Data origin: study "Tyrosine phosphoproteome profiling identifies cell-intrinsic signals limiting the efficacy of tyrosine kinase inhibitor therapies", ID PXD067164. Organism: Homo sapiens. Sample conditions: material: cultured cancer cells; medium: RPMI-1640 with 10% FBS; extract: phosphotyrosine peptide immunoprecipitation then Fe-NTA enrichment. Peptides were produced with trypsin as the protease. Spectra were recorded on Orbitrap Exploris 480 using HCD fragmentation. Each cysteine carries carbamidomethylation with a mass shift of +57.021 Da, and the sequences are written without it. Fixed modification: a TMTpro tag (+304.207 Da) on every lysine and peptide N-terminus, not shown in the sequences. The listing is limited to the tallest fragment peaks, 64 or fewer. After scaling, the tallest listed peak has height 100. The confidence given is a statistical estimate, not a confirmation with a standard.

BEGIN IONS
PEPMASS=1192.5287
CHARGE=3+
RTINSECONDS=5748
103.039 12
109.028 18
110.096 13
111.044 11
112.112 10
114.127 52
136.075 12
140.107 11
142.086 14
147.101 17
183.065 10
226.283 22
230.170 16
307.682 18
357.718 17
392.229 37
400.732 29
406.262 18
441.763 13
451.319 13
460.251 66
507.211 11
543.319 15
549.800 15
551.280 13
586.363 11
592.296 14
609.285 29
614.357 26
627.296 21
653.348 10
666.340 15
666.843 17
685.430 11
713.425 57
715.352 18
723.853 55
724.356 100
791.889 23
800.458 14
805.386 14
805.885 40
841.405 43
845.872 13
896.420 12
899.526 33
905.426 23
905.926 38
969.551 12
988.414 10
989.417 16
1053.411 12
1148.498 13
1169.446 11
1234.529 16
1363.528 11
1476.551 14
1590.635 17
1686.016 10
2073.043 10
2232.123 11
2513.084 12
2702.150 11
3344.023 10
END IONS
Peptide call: THAVSVSETDDYAEIIDEEDTY[+79.9663]TM[+15.9949]PSTR
Assignment confidence: 0.90
Elemental formula: C141[13C]7H229N34[15N]2O62PS
Theoretical neutral mass: 3574.5507 Da
Precursor mass error: +3.8 ppm
Cleavages seen: 11 of 27
Protein match: Focal adhesion kinase 1 (PTK2, Q05397)
Protein positions: 386-413
Measured neutral mass: 3574.564 Da
Order taken from the database: S7-D10, A13-E14, I15-M24, P25-R28
Labelled peaks: y(4) 460.251, b(4) 713.425, b(11)^2+ 723.853, b(14)^2+ iso1 905.926, b(6) 899.526, b(5)^2+ 400.732, b(3) 614.357, b(14)^2+ 905.426, b(1) 406.262, b(3)^2+ 307.682, b(10)^2+ iso1 666.843, b(2) 543.319, b(10)^2+ 666.340, b(5) 800.458, b(12)^2+ 805.386, y(12)-CH4SO 1476.551, b(14)-H2O^2+ 896.420, imm Y 136.075, a(3) 586.363, a(4) 685.430, y(8)-CH4SO 988.414